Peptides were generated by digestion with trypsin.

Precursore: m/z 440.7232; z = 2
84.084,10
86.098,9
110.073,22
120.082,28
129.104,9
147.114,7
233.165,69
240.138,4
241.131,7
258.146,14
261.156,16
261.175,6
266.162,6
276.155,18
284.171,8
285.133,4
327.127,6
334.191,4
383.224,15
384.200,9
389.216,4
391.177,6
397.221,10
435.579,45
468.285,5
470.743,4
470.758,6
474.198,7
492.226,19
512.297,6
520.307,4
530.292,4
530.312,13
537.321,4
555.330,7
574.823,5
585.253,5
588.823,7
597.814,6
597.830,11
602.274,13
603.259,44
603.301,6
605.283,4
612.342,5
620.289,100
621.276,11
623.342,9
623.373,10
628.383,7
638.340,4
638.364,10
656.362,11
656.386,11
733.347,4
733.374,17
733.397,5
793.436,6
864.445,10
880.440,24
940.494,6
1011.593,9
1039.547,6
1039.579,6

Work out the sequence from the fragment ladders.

A precursor at m/z 440.7232 with charge 2+ means a neutral mass of 879.432 Da.

The y ladder begins at 19.018 (water plus a proton) and is read from the C-terminus:
y1 147.114: +128.096 = K
y2 276.155: +129.041 = E
y3 391.177: +115.022 = D
y4 492.226: +101.049 = T
y5 620.289: +128.063 = Q
y6 733.374: +113.085 = L/I
Gap between the last y ion and the whole peptide (MH+): 147.07 = F

Beginning at a proton (1.007), read the b ions from the N-terminus:
b2 261.156: +260.149 = tentatively F + L/I, order unknown
b3 389.216: +128.060 = Q
b5 605.283: +216.067 = tentatively D + T, or E + S, order unknown
Last b -> MH+ - H2O (whole peptide): 257.15 = tentatively E + K, or R + T, order unknown

Sequence matched: FIQTDEK (theoretical mass 879.434 Da). The steps do not tell L from I, so the letters chosen there are not shown by the ladders.

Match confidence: high
Matched peaks: y1 (147.11); y2 (276.16); y3 (391.18); y4 (492.23); y5 (620.29); y6 (733.37); b2 (261.16); b3 (389.22); b5 (605.28); y2-H2O (258.15); y5-H2O (602.27); y5-NH3 (603.26); a2 (233.17); precursor (880.44); Imm-L/I (86.10); Imm-F (120.08)